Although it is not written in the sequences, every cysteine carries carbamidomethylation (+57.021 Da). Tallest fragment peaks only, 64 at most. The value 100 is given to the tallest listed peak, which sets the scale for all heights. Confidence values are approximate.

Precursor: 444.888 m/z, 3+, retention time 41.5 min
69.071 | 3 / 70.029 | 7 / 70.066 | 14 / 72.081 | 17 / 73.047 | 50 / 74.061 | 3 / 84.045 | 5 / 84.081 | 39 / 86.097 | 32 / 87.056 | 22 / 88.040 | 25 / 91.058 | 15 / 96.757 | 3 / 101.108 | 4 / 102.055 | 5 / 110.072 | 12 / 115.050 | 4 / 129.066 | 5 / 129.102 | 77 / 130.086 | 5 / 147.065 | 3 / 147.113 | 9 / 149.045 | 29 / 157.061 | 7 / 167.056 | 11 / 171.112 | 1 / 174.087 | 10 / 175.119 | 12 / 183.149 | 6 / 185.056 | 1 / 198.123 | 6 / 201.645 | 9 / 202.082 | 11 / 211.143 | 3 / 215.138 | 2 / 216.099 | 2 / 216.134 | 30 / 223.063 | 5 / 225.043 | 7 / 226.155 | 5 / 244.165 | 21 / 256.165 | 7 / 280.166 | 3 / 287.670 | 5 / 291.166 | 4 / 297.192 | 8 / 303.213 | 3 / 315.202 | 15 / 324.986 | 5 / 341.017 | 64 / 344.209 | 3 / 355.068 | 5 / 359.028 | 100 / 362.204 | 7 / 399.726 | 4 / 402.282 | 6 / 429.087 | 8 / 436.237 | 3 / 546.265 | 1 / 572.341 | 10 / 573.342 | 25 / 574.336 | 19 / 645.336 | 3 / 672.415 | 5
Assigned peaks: 72.08 = Imm-V, 84.05 = Imm-E-H2O, 84.08 = Imm-K-NH3, 86.10 = Imm-L/I, 87.06 = a1, 88.04 = Imm-D, 101.11 = Imm-K, 102.06 = Imm-E, 174.09 = a2, 175.12 = y1, 185.06 = b2-NH3, 201.65 = y3^2+, 202.08 = b2, 287.67 = y5^2+, 303.21 = y2, 344.21 = y6^2+, 399.73 = y7-H2O^2+, 402.28 = y3, 574.34 = y5
Top candidate: NSNSNEIGDVKR
Confidence: 99%
Monoisotopic mass: 1331.6430 Da | Explained intensity: 27% | Source protein: Arsenite-resistance protein 2 homolog (TRIADDRAFT_64154, B3S4B2) | Stretches of unproven order: N1-S2, N3-E6, G8-D9
Looks chimeric with: SKVPIAGSK, charge 2, m/z 443.77; its peaks: 147.11 = y1, 216.13 = b2, 291.17 = y3, 315.20 = b3, 362.20 = y4, 572.34 = y6

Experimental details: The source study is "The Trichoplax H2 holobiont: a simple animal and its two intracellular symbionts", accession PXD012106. The material is from Trichoplax sp. H2. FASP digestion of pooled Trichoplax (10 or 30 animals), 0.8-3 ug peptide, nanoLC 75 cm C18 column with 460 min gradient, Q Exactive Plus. Conditions of this sample: material: whole animals. Protein digestion was performed with trypsin. Fragmented using HCD.